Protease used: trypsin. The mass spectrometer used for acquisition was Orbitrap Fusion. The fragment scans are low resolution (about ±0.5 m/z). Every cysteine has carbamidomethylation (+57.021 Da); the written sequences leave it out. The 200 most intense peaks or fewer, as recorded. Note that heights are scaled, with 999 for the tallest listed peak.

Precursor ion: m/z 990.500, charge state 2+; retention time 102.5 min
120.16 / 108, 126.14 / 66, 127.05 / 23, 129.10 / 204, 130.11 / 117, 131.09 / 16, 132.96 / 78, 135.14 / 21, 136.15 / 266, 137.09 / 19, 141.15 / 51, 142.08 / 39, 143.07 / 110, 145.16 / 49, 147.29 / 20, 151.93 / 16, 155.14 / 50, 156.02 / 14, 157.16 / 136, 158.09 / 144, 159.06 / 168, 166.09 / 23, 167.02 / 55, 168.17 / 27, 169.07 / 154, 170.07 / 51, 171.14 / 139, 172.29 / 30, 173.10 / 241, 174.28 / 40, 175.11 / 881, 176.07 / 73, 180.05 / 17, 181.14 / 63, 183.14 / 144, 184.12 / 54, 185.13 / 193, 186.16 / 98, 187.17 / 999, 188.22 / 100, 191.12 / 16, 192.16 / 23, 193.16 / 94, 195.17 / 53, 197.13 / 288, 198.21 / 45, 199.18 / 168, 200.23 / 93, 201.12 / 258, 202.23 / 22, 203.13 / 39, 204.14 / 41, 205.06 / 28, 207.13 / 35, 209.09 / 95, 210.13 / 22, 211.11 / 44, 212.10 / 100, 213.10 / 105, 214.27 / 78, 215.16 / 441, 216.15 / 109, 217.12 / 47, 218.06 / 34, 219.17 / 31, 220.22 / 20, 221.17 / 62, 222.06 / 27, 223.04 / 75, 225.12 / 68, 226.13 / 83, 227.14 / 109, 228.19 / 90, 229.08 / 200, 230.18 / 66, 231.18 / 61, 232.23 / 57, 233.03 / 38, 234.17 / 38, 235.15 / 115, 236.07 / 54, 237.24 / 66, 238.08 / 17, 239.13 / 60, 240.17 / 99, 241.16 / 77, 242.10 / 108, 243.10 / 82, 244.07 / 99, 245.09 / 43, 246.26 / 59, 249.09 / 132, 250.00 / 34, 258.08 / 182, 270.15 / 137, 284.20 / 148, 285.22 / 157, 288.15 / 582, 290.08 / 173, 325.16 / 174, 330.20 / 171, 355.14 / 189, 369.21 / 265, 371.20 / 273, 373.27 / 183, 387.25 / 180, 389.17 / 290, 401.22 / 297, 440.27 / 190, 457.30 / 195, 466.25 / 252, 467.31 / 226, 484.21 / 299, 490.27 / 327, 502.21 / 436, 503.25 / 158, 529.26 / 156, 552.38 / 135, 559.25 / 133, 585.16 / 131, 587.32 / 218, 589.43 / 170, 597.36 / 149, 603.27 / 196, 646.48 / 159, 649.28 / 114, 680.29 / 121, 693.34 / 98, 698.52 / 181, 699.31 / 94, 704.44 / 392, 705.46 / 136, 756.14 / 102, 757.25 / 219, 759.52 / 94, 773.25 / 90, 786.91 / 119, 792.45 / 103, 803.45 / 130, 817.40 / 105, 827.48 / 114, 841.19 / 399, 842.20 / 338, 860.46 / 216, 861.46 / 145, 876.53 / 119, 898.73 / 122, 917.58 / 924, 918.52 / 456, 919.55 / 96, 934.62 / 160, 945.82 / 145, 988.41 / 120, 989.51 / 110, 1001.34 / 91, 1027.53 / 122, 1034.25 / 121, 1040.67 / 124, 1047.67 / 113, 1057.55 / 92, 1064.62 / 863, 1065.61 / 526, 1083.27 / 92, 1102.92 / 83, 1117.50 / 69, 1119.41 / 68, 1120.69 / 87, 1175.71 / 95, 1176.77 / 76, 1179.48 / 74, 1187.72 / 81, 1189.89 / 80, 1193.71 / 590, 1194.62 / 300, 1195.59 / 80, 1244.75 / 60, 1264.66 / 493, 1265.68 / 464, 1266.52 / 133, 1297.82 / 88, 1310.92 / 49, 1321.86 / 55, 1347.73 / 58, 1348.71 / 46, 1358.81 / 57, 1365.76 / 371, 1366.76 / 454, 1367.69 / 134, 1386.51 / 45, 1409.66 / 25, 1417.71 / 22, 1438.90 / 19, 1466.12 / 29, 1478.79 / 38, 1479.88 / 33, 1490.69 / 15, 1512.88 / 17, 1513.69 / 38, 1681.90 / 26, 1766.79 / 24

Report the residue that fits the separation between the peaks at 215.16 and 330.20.
The residue matching the gap of 115.04 is aspartate (D), residue mass 115.03.

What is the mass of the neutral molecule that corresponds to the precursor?
Evaluating 2 × (m/z − 1.00728) gives 1978.985 Da.

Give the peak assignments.
a2 (187.17), y9 (917.58), y1 (175.11), y10 (1064.62), y11 (1193.71), y10+i (1065.61), y12 (1264.66), y12+i (1265.68), y9+i (918.52), b2 (215.16), b5 (502.21), y6 (704.44), y13 (1365.76), y4 (490.27), y11+i (1194.62), b5-H2O (484.21), y3 (389.17), b2-H2O (197.13), y3-H2O (371.20), b4-H2O (369.21), a6 (587.32), y8 (860.46), y5 (603.27), b4 (387.25), y2 (290.08), b3 (330.20), b5+i (503.25), b6-H2O or y11(2+) (597.36), y8+i (861.46), y1-NH3 (158.09), y1-H2O (157.16), y6+i (705.46), y7 (803.45), imm F (120.16), y13-H2O (1347.73), y14 (1478.79), y14+i (1479.88), b15 (1490.69)

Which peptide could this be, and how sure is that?
TLDGDLTAEFGGVTLTVDR
Match probability: 99%